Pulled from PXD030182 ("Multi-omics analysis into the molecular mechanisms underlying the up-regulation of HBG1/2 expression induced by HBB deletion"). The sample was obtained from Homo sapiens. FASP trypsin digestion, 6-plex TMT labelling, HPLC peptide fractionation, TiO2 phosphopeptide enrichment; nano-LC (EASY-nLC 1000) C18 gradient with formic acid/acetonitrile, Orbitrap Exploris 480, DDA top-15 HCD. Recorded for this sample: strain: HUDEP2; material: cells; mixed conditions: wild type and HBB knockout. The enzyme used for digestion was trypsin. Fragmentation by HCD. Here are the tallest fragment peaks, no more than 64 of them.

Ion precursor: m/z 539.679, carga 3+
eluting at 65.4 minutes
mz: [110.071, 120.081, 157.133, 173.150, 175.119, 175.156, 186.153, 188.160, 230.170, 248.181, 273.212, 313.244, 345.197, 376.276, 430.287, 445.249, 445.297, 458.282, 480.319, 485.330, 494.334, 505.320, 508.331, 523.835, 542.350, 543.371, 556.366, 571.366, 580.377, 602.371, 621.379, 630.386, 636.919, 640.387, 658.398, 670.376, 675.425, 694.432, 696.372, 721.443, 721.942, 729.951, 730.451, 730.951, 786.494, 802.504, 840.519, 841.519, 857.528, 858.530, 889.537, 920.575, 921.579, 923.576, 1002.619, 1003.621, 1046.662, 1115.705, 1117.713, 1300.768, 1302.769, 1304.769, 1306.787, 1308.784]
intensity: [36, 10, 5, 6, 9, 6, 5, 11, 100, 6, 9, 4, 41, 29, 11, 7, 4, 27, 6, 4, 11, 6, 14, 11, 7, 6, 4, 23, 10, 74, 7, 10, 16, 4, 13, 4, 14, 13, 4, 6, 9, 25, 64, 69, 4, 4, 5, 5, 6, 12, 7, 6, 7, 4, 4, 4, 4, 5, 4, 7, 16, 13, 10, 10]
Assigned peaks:
376.28 → y1
505.32 → y2
602.37 → y3
480.32 → y4 2+
1046.66 → y5
523.84 → y5 2+
580.38 → y6 2+
636.92 → y7 2+
345.20 → b1
458.28 → b2
571.37 → b3
658.40 → b4
508.33 → b5 2+
621.38 → b7 2+
640.39 → b4-H2O
430.29 → a2
543.37 → a3
542.35 → internal SK[+229.1629]P
230.17 → tag ion
Match: [+229.1629]-DLLSK[+229.1629]PEK[+229.1629] (confident, 99%)
Intensity explained: 46%; Backbone bonds with an ion: 7 of 7; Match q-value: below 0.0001; Protein: RecQ-like DNA helicase BLM (BLM, P54132); Organism: Homo sapiens